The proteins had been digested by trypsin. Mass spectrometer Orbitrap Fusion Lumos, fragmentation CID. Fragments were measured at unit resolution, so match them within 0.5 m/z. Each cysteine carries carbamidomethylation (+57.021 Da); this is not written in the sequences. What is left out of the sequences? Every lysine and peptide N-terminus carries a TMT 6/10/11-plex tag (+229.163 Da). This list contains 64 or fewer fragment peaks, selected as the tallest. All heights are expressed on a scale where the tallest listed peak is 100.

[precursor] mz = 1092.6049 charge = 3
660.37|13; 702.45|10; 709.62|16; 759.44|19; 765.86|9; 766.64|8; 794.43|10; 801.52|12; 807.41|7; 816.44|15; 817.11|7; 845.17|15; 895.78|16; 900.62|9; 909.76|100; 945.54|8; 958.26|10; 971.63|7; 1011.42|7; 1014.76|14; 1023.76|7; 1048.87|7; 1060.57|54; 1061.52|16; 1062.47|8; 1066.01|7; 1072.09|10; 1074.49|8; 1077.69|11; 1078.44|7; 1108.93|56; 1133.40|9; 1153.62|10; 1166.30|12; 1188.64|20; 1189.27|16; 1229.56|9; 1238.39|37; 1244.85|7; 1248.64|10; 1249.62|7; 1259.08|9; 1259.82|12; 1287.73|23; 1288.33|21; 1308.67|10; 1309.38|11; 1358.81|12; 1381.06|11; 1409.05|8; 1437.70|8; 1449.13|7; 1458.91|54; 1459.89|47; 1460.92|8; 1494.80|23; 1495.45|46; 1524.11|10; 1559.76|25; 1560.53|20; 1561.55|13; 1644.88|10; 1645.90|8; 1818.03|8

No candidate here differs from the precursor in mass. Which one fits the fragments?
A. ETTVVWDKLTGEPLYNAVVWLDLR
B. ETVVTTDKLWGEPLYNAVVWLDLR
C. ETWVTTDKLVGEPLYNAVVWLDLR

It is A, ETTVVWDKLTGEPLYNAVVWLDLR. Matching b and y ions: 32 for A, 26 for B and 24 for C.

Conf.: 0.99
Peak identities: 702.45 = y5 | 801.52 = y6 | 900.62 = y7 | 971.63 = y8 | 1248.64 = y10 | 1458.91 = y12 | 794.43 = y13²⁺ | 1644.88 = y14 | 1108.93 = y17²⁺ | 1166.30 = y18²⁺ | 1259.08 = y19²⁺ | 1308.67 = y20²⁺ | 1409.05 = y22²⁺ | 660.37 = b4 | 759.44 = b5 | 945.54 = b6 | 1060.57 = b7 | 709.62 = b8²⁺ | 765.86 = b9²⁺ | 816.44 = b10²⁺ | 845.17 = b11²⁺ | 1818.03 = b12 | 909.76 = b12²⁺ | 958.26 = b13²⁺ | 1014.76 = b14²⁺ | 1153.62 = b16²⁺ | 1188.64 = b17²⁺ | 1238.39 = b18²⁺ | 1287.73 = b19²⁺ | 1381.06 = b20²⁺ | 1437.70 = b21²⁺ | 1494.80 = b22²⁺ | 1061.52 = b7 M+1 | 1249.62 = y10 M+1 | 1459.89 = y12 M+1 | 1645.90 = y14 M+1